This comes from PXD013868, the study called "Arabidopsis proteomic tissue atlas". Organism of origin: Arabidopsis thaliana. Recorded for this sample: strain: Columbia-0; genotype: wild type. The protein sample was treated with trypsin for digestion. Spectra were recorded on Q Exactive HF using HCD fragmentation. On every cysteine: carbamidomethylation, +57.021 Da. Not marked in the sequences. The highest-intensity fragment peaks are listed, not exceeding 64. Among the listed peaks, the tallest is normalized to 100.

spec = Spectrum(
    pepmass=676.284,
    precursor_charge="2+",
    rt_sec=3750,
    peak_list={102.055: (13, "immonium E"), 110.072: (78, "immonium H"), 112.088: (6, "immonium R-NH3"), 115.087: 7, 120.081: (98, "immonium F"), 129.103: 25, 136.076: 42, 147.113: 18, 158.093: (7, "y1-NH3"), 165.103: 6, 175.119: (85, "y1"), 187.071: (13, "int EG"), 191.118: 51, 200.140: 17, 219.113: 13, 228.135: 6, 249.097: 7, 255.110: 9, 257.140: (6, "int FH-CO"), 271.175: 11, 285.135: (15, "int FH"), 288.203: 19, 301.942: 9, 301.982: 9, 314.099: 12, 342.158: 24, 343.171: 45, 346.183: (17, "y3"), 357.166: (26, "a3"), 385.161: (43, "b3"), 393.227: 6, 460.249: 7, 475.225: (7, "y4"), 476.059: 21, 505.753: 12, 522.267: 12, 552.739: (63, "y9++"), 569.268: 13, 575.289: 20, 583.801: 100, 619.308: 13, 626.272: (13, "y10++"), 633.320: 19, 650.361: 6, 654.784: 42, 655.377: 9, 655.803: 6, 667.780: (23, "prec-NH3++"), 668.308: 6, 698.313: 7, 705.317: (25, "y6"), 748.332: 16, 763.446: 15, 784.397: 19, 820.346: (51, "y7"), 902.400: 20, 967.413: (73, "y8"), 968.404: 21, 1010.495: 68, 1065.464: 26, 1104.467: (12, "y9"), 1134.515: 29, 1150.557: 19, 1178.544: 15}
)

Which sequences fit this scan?
[+43.0058]-GFHFDTEEGNR
Confidence: highly likely

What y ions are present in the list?
y1, y3, y4, y6, y7, y8, y9 and y10.